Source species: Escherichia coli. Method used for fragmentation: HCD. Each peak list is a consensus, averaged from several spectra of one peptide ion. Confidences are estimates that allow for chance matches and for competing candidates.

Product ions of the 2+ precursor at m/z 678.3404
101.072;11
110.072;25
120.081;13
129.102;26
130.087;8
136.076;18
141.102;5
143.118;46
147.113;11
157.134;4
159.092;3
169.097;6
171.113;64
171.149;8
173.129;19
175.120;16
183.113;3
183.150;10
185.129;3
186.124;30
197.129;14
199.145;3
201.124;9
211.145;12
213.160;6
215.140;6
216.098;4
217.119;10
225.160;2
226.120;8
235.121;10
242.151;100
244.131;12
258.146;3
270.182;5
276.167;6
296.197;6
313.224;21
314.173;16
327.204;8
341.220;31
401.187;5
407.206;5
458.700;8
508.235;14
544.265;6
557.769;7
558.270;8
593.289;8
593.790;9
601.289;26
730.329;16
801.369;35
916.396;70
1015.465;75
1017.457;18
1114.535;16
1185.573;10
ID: GLAVVDAEGHMTR
Estimated confidence: 99%
Modifications: none
Chemical formula: C56H94N18O19S
Order not shown by the fragments: G1-L2
Interpreted peaks: 242.151 -> b3 | 1015.465 -> y9 | 916.396 -> y8 | 171.113 -> b2 | 143.118 -> a2 | 801.369 -> y7 | 341.220 -> b4 | 601.289 -> y5 | 110.072 -> imm(H) | 313.224 -> a4 | 175.120 -> y1 | 314.173 -> int. VVD | 730.329 -> y6 | 1114.535 -> y10 | 508.235 -> y9^2 | 1185.573 -> y11 | 593.790 -> y11^2 iso1 | 458.700 -> y8^2 | 593.289 -> y11^2 | 558.270 -> y10^2 iso1 | 171.149 -> int. VV-CO | 557.769 -> y10^2 | 276.167 -> y2 | 544.265 -> y4 | 407.206 -> y3 | 401.187 -> y7^2 | 270.182 -> int. AVV | 157.134 -> int. LA-CO | 185.129 -> int. LA | 199.145 -> int. VV